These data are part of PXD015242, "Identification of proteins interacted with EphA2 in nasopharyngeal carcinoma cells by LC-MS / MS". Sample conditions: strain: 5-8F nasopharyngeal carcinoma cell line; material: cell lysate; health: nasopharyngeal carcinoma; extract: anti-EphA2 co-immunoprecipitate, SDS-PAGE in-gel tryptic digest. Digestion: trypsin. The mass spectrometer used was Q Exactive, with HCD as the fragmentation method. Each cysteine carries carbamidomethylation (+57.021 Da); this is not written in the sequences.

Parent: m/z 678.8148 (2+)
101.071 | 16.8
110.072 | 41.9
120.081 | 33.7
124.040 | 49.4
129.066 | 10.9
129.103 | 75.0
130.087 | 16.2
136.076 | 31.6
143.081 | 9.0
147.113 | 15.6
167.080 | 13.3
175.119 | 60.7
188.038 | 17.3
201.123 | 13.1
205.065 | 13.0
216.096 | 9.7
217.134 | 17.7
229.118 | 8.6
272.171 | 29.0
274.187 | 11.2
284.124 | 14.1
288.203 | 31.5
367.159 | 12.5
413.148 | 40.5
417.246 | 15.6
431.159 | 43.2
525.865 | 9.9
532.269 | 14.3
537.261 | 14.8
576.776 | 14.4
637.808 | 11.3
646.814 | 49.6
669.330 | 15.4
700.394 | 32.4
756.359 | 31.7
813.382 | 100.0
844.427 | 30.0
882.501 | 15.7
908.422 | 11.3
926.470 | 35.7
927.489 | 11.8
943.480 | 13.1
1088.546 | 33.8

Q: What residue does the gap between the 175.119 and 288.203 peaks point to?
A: The spacing of 113.084 matches leucine or isoleucine (L/I), whose residue mass is 113.084.

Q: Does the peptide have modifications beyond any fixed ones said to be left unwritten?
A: Yep: cyclisation to pyroglutamate on the N-terminus and oxidation on M4.

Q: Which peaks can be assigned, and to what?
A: y1 = 175.119 | y2 = 288.203 | y3 = 417.246 | y4 = 532.269 | y5 = 669.330 | y6 = 756.359 | y7 = 813.382 | y8 = 926.470 | y9++ = 537.261 | b3 = 284.124 | b4 = 431.159 | b4-CH4SO = 367.159 | b4-H2O = 413.148 | p-CH4SO++ = 646.814 | imm. Q = 101.071 | imm. H = 110.072

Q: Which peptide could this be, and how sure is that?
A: [-17.0265]-QATM[+15.9949]LGSHDELR
Confidence: almost certain

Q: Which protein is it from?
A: DNA-directed RNA polymerase I subunit RPA1 (POLR1A, O95602), residues 1683 to 1694.